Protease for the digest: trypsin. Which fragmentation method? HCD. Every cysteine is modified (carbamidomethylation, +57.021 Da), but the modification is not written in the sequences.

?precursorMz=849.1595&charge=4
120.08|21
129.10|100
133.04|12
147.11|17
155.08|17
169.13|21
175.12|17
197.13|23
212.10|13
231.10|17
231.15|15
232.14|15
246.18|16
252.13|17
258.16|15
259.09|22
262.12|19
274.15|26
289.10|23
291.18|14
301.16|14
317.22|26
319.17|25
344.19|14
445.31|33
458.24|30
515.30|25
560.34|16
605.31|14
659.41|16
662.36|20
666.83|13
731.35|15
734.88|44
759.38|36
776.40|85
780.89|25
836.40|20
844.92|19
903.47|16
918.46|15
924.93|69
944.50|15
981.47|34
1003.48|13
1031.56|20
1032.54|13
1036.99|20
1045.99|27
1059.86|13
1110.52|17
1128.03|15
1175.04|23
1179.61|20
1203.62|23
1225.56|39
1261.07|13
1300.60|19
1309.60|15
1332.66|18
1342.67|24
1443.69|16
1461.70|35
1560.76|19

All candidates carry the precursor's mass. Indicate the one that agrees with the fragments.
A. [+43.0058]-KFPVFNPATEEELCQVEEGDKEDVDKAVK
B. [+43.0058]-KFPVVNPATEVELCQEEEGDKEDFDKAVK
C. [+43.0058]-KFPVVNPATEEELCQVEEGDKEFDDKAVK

A. Matched b and y ions stand at 29 for A, 7 for B and 7 for C.

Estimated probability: 0.99
Fragment annotation: 129.10 y1-18, 776.40 b6, 924.93 y16^2, 1225.56 y21^2, 759.38 b6-17, 1461.70 y13, 981.47 y17^2, 445.31 y4, 458.24 PVFN internal, 1045.99 y18^2, 317.22 y3, 319.17 b2, 515.30 b4, 780.89 y14^2, 1203.62 y11, 1175.04 y20^2, 289.10 CQ internal, 197.13 PV internal, 259.09 EE internal, 120.08 imm F, 169.13 PV-28 internal, 662.36 b5, 1036.99 y18-18^2, 1031.56 y9, 836.40 y15-17^2, 844.92 y15^2, 1300.60 y23-18^2, 1560.76 y14, 262.12 FN internal, 1332.66 y12, 1110.52 y19^2, 147.11 y1, 231.10 TE internal, 246.18 y2, 659.41 y6, 1443.69 y13-18, 903.47 y8, 560.34 y5, 944.50 b8, 731.35 y13^2, 1309.60 y23^2, 301.16 b2-18, 344.19 FPV internal, 291.18 a2, 212.10 NP internal, 666.83 y12^2, 1261.07 y22^2, 133.04 imm C(cam)